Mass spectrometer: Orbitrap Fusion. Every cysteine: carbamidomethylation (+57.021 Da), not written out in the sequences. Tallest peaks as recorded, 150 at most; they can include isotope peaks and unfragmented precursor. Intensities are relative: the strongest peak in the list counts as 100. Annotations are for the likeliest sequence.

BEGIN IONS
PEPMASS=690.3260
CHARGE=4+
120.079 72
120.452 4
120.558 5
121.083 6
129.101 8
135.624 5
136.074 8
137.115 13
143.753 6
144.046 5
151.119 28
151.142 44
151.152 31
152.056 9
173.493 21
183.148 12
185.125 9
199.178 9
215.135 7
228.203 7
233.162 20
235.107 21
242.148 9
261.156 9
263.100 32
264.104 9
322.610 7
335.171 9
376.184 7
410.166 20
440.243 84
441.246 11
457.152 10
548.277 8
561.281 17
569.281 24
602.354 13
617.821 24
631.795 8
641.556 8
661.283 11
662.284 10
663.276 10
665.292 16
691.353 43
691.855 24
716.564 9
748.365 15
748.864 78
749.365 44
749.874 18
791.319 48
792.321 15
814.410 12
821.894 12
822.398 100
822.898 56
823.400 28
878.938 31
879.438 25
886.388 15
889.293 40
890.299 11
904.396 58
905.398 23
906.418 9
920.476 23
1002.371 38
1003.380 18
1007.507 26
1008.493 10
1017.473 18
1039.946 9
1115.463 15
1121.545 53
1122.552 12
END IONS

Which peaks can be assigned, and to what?
F immonium	120.079
F immonium isotope	121.083
b2-NH3 2+	144.046
y1	185.125
internal LF-CO	233.162
internal FD-CO	235.107
y2	242.148
internal LF	261.156
internal FD	263.100
internal FD isotope	264.104
b3-H3PO4	335.171
internal LFD	376.184
internal FDF	410.166
y4	440.243
y4 isotope	441.246
internal EPDD	457.152
y10 2+	561.281
y5	569.281
y11 2+	617.821
y13 2+	748.864
y13 2+ isotope	749.365
y13 2+ 2nd isotope	749.874
b7-H3PO4	791.319
b7-H3PO4 isotope	792.321
y14 2+	822.398
y14 2+ isotope	822.898
y14 2+ 2nd isotope	823.400
y15 2+	878.938
y15 2+ isotope	879.438
b7	889.293
b7 isotope	890.299
b8-H3PO4	904.396
b8-H3PO4 isotope	905.398
y8	920.476
b8	1002.371
b8 isotope	1003.380
y9	1007.507
b9-H3PO4	1017.473
b9	1115.463
y10	1121.545
y10 isotope	1122.552

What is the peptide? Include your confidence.
  K[+8.0142]S[+79.9663]EPDDELLFDFLNSSQK[+8.0142]EPTGR[+10.0083]	99%

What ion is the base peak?
m/z 822.398 is y14 2+: the last 14 residues (FDFLNSSQKEPTGR), charge 2+.